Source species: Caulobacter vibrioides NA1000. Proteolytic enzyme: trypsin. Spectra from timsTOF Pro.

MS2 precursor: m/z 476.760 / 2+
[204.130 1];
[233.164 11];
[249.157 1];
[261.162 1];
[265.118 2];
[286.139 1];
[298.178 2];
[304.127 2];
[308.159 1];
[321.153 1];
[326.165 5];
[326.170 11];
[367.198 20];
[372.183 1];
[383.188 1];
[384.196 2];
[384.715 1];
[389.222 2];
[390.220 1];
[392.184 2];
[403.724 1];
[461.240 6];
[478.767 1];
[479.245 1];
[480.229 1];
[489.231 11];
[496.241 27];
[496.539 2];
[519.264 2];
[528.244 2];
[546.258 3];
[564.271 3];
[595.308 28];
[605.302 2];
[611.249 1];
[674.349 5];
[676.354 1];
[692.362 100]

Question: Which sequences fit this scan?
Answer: {"FIPVEYGK": 0.99}

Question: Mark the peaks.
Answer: 233.164 [a2], 261.162 [b2], 308.159 [PVE-H2O internal], 326.170 [PVE internal], 367.198 [y3], 392.184 [VEY internal], 489.231 [PVEY internal], 496.241 [y4], 546.258 [PVEYG internal], 595.308 [y5], 674.349 [y6-H2O], 692.362 [y6]

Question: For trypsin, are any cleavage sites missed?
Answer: It has none.

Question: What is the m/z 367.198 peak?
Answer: That peak, m/z 367.198, is y3: the last 3 residues (YGK), charge 1+.